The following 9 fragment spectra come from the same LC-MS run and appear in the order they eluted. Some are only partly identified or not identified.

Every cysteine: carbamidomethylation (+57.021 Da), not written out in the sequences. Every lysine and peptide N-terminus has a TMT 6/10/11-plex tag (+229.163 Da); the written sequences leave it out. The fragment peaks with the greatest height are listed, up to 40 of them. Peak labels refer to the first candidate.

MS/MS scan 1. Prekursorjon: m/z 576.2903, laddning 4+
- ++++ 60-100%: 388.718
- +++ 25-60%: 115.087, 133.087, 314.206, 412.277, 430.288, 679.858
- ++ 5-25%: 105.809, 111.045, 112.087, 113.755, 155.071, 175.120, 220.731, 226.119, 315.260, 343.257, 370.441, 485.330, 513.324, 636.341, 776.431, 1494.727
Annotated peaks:
175.120: y1
776.431: y6
388.718: y6++
343.257: b1
430.288: b2
412.277: b2-H2O
513.324: b3-CH4SO
315.260: a1
226.119: int(PQ)
112.087: immonium R-NH3
Top candidate: LSM[Oxidation]PQSAAVNTT[Phospho]PPHNRR (uncertain, 40%); else LSM[Oxidation]PQS[Phospho]AAVNTTPPHNRR (outside chance, 10%); else LSM[Oxidation]PQSAAVNT[Phospho]TPPHNRR (outside chance, 5%)

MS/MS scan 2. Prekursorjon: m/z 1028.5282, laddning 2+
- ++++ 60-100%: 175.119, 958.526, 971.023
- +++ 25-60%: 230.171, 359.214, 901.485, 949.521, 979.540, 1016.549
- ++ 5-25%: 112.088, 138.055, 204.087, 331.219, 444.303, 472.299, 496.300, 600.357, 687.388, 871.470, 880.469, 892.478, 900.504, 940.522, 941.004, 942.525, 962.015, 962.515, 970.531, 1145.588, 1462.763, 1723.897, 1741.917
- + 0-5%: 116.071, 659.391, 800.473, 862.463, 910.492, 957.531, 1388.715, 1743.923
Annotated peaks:
175.119: y1
331.219: y2
444.303: y3
359.214: b1
472.299: b2
600.357: b3
687.388: b4
800.473: b5
1016.549: b7
1145.588: b8
1388.715: b10
942.525: y8-H3PO4
892.478: b14-H3PO4++
659.391: a4
979.540: parent-H3PO4++
112.088: immonium R-NH3
230.171: cleaved tag
Top candidate: EIQSITDESRGS[Phospho]IRR (probable, 90%); else EIQSITDES[Phospho]RGSIRR (outside chance, 10%)

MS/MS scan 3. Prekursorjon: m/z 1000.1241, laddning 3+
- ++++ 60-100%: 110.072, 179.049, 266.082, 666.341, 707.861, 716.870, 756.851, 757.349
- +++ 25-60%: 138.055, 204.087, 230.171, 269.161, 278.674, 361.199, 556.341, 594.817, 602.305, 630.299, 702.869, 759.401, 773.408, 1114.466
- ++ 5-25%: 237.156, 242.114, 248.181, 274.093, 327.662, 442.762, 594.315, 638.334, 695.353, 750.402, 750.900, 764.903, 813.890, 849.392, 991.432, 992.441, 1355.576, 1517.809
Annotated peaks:
179.049: y1
266.082: y2
1114.466: y10
1355.576: y13
237.156: b2++
327.662: b3++
556.341: b3-H3PO4
278.674: b3-H3PO4++
442.762: b6-H3PO4++
594.315: b9-H3PO4++
666.341: b11-H3PO4++
716.870: b12-H3PO4++
756.851: b12-H2O++
757.349: b12-NH3++
773.408: b13-H3PO4++
813.890: b13-NH3++
242.114: int(PSG)
110.072: immonium H
230.171: cleaved tag
Top candidate: SRT[Phospho]LSQSSESGTLPSGPPGHTMEVSC (favoured, 65%); else S[Phospho]RTLSQSSESGTLPSGPPGHTMEVSC (outside chance, 20%)

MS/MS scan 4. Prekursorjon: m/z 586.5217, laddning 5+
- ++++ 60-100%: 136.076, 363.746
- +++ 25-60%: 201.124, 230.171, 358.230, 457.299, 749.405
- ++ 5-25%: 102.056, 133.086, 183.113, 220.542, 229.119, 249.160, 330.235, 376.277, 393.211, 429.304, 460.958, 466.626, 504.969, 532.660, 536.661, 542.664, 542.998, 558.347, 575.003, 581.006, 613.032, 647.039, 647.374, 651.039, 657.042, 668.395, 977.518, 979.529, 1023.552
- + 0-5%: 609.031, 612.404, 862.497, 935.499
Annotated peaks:
376.277: y1
363.746: y4++
358.230: b1
457.299: b2
749.405: b4
862.497: b5
977.518: b6
612.404: y3-NH3
330.235: a1
429.304: a2
558.347: a3
201.124: int(VE-CO)
229.119: int(VE)
102.056: immonium E
136.076: immonium Y
230.171: cleaved tag
Top candidate: QVEYLDLDLDS[Phospho]GKSTPPRK (uncertain, 40%); else QVEYLDLDLDSGKST[Phospho]PPRK (uncertain, 40%); else QVEYLDLDLDSGKS[Phospho]TPPRK (outside chance, 10%)

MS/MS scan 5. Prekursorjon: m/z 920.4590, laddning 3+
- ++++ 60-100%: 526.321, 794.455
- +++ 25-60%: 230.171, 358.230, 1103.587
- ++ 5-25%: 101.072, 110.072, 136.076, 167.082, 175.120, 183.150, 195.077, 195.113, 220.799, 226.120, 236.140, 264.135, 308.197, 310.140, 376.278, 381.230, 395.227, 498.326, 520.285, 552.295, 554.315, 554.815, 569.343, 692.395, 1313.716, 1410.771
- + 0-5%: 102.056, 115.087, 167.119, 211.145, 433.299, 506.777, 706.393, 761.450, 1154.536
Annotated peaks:
175.120: y1
569.343: y5
794.455: y7
1103.587: y10
552.295: y10++
1313.716: y12
1410.771: y13
358.230: b2
526.321: b4
692.395: b6-H3PO4
1154.536: b10-H3PO4
498.326: a4
167.119: int(PP-CO)
183.150: int(PL-CO)
195.113: int(PP)
211.145: int(PL)
226.120: int(PQ)
308.197: int(PPL)
310.140: int(PPD)
395.227: int(PSPL)
101.072: immonium Q
230.171: cleaved tag
Top candidate: GAPAPS[Phospho]PPTS[Phospho]PPPLPPDPQPSPLR (favoured, 75%); else GAPAPS[Phospho]PPT[Phospho]SPPPLPPDPQPSPLR (outside chance, 10%)

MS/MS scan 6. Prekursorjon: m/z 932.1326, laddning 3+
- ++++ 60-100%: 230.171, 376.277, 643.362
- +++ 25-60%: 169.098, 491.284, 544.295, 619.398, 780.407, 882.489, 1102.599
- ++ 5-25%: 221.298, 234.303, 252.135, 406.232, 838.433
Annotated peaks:
376.277: y1
619.398: y4
1102.599: y9
544.295: b3
643.362: b4
882.489: b7
169.098: int(PA)
230.171: cleaved tag
Top candidate: QADVPAAVTDAAATT[Phospho]PAAEDAATK (uncertain, 45%); else QADVPAAVT[Phospho]DAAATTPAAEDAATK (outside chance, 30%); else QADVPAAVTDAAAT[Phospho]TPAAEDAATK (outside chance, 10%)

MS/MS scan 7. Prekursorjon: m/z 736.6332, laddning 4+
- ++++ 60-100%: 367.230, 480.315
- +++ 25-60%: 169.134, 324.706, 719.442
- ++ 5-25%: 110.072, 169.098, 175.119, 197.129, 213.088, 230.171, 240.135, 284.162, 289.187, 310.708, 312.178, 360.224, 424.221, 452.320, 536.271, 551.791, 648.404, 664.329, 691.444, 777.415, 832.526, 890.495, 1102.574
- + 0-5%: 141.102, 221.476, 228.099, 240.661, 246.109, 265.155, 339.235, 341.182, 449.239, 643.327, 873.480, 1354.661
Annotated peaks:
175.119: y1
312.178: y2
449.239: y3
536.271: y4
664.329: y5
777.415: y6
890.495: y7
1102.574: y9
551.791: y9++
367.230: b1
480.315: b2
240.661: b2++
289.187: b3++
648.404: b4
324.706: b4++
719.442: b5
360.224: b5++
832.526: b6
643.327: y11-H3PO4++
339.235: a1
452.320: a2
691.444: a5
141.102: int(PA-CO)
169.098: int(PA)
169.134: int(PV-CO)
197.129: int(PV)
213.088: int(PD)
228.099: int(SGT-H2O)
240.135: int(PAA)
246.109: int(SGT)
284.162: int(PVS)
341.182: int(PVSG)
110.072: immonium H
230.171: cleaved tag
Top candidate: HIPAALPVSGTLSSS[Phospho]NPDLLQSHHR (uncertain, 50%); else HIPAALPVS[Phospho]GTLSSSNPDLLQSHHR (outside chance, 15%); else HIPAALPVSGTLSS[Phospho]SNPDLLQSHHR (outside chance, 10%); else HIPAALPVSGTLS[Phospho]SSNPDLLQSHHR (outside chance, 10%)

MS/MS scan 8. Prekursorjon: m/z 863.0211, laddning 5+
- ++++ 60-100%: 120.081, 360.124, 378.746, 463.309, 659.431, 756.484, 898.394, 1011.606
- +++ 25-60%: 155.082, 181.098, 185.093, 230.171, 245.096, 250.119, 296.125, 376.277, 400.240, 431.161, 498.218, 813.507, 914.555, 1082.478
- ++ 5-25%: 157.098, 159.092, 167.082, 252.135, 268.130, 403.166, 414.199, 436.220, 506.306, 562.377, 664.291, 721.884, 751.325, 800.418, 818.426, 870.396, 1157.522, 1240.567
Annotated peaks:
376.277: y1
463.309: y2
562.377: y3
659.431: y4
756.484: y5
378.746: y5++
813.507: y6
914.555: y7
1011.606: y8
506.306: y8++
498.218: b2
400.240: b2-H3PO4
664.291: b4-H2O
751.325: b5-H2O
818.426: b6-H3PO4
898.394: b6-H2O
1082.478: b8-H2O
155.082: int(PG)
157.098: int(PS-CO)
167.082: int(PS-H2O)
185.093: int(PS)
245.096: int(PM[Oxidation])
252.135: int(PPG)
360.124: int(PM[Oxidation]D)
414.199: int(PSTQ)
431.161: int(PM[Oxidation]DA)
436.220: int(PPGPS)
120.081: immonium F
159.092: immonium W
230.171: cleaved tag
Top candidate: TS[Phospho]PSSFPSPSTQPPGPSWTATFDTVPM[Oxidation]DAPTGPPVSK (favoured, 80%); else T[Phospho]SPSSFPSPSTQPPGPSWTATFDTVPM[Oxidation]DAPTGPPVSK (outside chance, 10%)

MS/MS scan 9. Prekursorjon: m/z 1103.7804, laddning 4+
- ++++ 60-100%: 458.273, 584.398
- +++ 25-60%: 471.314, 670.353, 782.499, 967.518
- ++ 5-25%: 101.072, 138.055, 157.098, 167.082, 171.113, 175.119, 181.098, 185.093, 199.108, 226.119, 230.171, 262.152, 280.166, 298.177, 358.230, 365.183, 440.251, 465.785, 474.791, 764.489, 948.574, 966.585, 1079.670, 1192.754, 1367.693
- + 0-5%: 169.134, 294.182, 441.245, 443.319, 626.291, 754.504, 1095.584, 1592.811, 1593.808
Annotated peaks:
175.119: y1
262.152: y2
458.273: y4
670.353: y6
967.518: y9
1095.584: y10
1367.693: y13
1592.811: y15
358.230: b1
471.314: b2
584.398: b3
782.499: b5
966.585: b7
1079.670: b8
1192.754: b9
441.245: y4-NH3
764.489: b5-H2O
948.574: b7-H2O
443.319: a2
754.504: a5
157.098: int(PS-CO)
167.082: int(PS-H2O)
171.113: int(PT-CO)
181.098: int(PT-H2O)
185.093: int(PS)
199.108: int(PT)
226.119: int(PQ)
280.166: int(PSL-H2O)
298.177: int(PSL)
440.251: int(PTIQ)
626.291: int(PQGSQQ)
101.072: immonium Q
230.171: cleaved tag
1593.808: y15 M+1
Top candidate: QILPTPSLIPTIQEEEDS[Phospho]DEDCPQGSQQPSLPDPVSR (uncertain, 55%); else QILPTPSLIPT[Phospho]IQEEEDSDEDCPQGSQQPSLPDPVSR (outside chance, 35%)

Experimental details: This sample is of Mus musculus origin. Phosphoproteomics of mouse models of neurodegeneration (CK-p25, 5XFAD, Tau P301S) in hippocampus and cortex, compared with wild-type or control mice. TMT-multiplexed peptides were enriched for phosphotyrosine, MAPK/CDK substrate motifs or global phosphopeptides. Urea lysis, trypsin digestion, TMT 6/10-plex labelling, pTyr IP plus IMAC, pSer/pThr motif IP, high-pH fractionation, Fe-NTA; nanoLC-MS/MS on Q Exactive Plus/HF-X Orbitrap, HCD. Experimental condition: method: TMT labelled, phosphopeptide enrichment, LC-MS/MS. The sample was digested using trypsin. The data were collected using HCD fragmentation.